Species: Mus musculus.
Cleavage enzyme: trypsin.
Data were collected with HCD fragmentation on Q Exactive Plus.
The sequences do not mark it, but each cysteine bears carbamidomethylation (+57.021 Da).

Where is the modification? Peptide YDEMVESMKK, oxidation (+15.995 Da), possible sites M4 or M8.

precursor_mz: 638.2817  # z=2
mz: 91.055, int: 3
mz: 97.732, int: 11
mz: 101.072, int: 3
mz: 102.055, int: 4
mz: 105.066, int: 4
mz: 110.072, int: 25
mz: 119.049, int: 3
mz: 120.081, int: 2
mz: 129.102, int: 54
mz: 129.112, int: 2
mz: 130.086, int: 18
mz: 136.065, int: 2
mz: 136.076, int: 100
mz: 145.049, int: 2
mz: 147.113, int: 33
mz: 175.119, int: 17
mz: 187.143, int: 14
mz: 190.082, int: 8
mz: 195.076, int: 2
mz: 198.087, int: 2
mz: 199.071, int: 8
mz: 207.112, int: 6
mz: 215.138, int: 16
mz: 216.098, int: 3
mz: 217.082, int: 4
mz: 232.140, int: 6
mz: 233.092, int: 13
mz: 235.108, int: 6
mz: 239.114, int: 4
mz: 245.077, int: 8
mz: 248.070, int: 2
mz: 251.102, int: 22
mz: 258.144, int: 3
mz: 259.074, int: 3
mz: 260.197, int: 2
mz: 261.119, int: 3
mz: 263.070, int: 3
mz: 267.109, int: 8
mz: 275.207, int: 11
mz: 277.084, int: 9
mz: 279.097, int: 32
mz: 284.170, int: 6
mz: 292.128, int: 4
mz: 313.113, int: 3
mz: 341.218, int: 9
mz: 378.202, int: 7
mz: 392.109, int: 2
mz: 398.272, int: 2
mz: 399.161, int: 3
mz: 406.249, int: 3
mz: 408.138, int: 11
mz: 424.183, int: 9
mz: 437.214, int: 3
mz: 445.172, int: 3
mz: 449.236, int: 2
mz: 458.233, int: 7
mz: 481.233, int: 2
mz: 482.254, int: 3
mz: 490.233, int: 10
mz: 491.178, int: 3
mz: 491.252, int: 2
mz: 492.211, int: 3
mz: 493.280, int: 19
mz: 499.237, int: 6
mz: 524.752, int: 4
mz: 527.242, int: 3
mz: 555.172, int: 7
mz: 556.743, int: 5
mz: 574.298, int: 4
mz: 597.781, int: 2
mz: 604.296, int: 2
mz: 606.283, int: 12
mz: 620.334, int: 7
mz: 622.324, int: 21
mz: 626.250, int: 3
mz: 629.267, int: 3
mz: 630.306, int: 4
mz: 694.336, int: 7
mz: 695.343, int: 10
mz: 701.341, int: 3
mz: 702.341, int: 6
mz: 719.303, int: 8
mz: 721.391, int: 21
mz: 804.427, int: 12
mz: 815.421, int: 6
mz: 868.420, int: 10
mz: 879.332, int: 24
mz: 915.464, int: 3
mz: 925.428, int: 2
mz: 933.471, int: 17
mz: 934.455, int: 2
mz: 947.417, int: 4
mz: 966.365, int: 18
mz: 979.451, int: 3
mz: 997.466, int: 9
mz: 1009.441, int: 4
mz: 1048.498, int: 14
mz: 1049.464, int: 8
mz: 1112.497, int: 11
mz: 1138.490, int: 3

The signal assigned to y4 at 493.280, y5 at 622.324 and y6 at 721.391 is compatible with M4 and not with M8. The position is M4, as in YDEM[+15.9949]VESMKK.

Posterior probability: 99%
Explained peaks: 102.055 Imm-E | 129.102 y1-H2O | 130.086 y1-NH3 | 136.076 Imm-Y | 147.113 y1 | 199.071 internal ES-H2O | 217.082 internal ES | 245.077 internal DE | 251.102 a2 | 259.074 internal EM[+15.9949]-H2O | 275.207 y2 | 277.084 internal EM[+15.9949] | 279.097 b2 | 392.109 internal DEM[+15.9949] | 406.249 y3 | 408.138 b3 | 490.233 y8-H2O++ | 491.178 b4-CH4SO | 493.280 y4 | 499.237 y8++ | 524.752 y9-CH4SO++ | 555.172 b4 | 556.743 y9++ | 606.283 precursor-CH4SO++ | 622.324 y5 | 721.391 y6 | 804.427 y7-CH4SO | 868.420 y7 | 933.471 y8-CH4SO | 979.451 y8-H2O | 997.466 y8 | 1048.498 y9-CH4SO | 1112.497 y9